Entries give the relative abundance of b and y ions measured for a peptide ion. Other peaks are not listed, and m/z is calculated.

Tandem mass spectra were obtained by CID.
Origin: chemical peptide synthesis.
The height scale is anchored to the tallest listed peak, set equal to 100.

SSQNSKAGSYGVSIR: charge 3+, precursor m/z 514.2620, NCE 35
[
175.0713:9 (b2)
175.1190:9 (y1)
188.1212:1 (y3 2+)
237.6554:3 (y4 2+)
266.1661:1 (y5 2+)
288.2030:5 (y2)
303.1299:4 (b3)
347.6978:21 (y6 2+)
352.1721:2 (b7 2+)
375.2350:44 (y3)
380.6828:2 (b8 2+)
391.2138:4 (y7 2+)
417.1729:8 (b4)
419.7245:3 (y8 2+)
424.1989:8 (b9 2+)
455.2431:4 (y9 2+)
474.3035:31 (y4)
504.2049:18 (b5)
505.7305:38 (b10 2+)
519.2905:5 (y10 2+)
531.3250:100 (y5)
534.2413:11 (b11 2+)
562.8066:39 (y11 2+)
583.7755:17 (b12 2+)
619.8280:59 (y12 2+)
627.2914:4 (b13 2+)
632.2998:5 (b6)
683.8335:44 (b14 2+)
683.8573:44 (y13 2+)
694.3882:16 (y6)
703.3369:4 (b7)
727.3734:3 (y14 2+)
760.3584:6 (b8)
781.4203:5 (y7)
838.4418:3 (y8)
847.3904:13 (b9)
909.4789:2 (y9)
1010.4537:2 (b10)
1067.4752:2 (b11)
1124.6058:1 (y11)
]

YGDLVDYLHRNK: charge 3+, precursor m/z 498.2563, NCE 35
[
147.1128:1 (y1)
209.1321:1 (y3 2+)
221.0921:7 (b2)
261.1557:1 (y2)
277.6615:1 (y4 2+)
334.2036:1 (y5 2+)
336.1190:9 (b3)
415.7352:13 (y6 2+)
417.2568:1 (y3)
449.2031:3 (b4)
473.2487:12 (y7 2+)
522.7829:23 (y8 2+)
538.7560:1 (b9 2+)
548.2715:2 (b5)
554.3157:2 (y4)
579.3250:16 (y9 2+)
616.8066:1 (b10 2+)
636.8384:36 (y10 2+)
663.2985:2 (b6)
665.3491:100 (y11 2+)
667.3998:1 (y5)
673.8280:1 (b11 2+)
826.3618:1 (b7)
830.4631:1 (y6)
939.4458:1 (b8)
945.4901:1 (y7)
1076.5048:1 (b9)
]

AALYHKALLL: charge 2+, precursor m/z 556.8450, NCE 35
[
245.1860:11 (y2)
256.1656:13 (b3)
279.2047:1 (y5 2+)
342.6950:1 (b6 2+)
347.7342:5 (y6 2+)
358.2700:2 (y3)
378.2136:1 (b7 2+)
419.2289:2 (b4)
429.2658:13 (y7 2+)
429.3072:13 (y4)
434.7556:8 (b8 2+)
485.8078:37 (y8 2+)
491.2976:100 (b9 2+)
521.3264:14 (y9 2+)
557.4021:1 (y5)
684.3828:3 (b6)
694.4610:25 (y6)
755.4199:7 (b7)
857.5244:14 (y7)
868.5040:24 (b8)
970.6084:3 (y8)
981.5880:4 (b9)
]

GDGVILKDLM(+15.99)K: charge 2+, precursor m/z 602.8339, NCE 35
[
173.0557:1 (b2)
230.0771:3 (b3)
294.1482:3 (y2)
325.6807:1 (y5 2+)
329.1456:11 (b4)
342.2080:1 (b7 2+)
382.2227:1 (y6 2+)
407.2323:24 (y3)
438.7648:12 (y7 2+)
442.2296:8 (b5)
456.2635:1 (b9 2+)
488.2990:4 (y8 2+)
516.8098:100 (y9 2+)
522.2592:15 (y4)
529.7812:2 (b10 2+)
555.3137:7 (b6)
574.3232:2 (y10 2+)
650.3542:21 (y5)
683.4086:2 (b7)
763.4382:38 (y6)
798.4356:29 (b8)
876.5223:37 (y7)
911.5197:5 (b9)
975.5907:1 (y8)
1032.6122:1 (y9)
1058.5551:11 (b10)
]

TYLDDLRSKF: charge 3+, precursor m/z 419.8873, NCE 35
[
166.0863:4 (y1)
191.1103:1 (y3 2+)
265.1183:13 (b2)
294.1812:1 (y2)
325.7029:36 (y5 2+)
378.2024:1 (b3)
381.2133:1 (y3)
383.2163:4 (y6 2+)
439.2243:1 (b7 2+)
440.7298:7 (y7 2+)
482.7404:1 (b8 2+)
493.2293:1 (b4)
497.2718:100 (y8 2+)
537.3143:2 (y4)
546.7878:4 (b9 2+)
578.8035:12 (y9 2+)
608.2562:8 (b5)
650.3984:1 (y5)
765.4254:1 (y6)
880.4523:1 (y7)
]